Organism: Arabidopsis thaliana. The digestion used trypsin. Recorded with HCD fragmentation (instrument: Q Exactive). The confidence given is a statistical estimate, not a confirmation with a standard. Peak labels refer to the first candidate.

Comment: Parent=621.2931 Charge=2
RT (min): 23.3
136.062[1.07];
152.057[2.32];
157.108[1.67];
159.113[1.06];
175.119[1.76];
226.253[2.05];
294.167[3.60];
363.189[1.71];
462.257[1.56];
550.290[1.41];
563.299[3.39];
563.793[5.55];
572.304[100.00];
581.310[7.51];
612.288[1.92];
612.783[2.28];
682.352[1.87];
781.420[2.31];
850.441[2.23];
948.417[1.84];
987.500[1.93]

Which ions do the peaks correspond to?
| m/z | ion |
|---|---|
| 175.119 | y1 +R |
| 682.352 | y6 |
| 781.420 | y7 +V |
| 948.417 | y8 +S(ph) |
| 294.167 | b2 +RH |
| 157.108 | y1-H2O |
| 850.441 | y8-H3PO4 |
| 987.500 | y9-H3PO4 |
| 363.189 | b3-H3PO4 |
| 462.257 | b4-H3PO4 |
| 572.304 | p-H3PO4++ |
| 612.288 | p-H2O++ |
| 612.783 | p-NH3++ |

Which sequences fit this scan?
1) RHS(ph)VSFATTR (confident)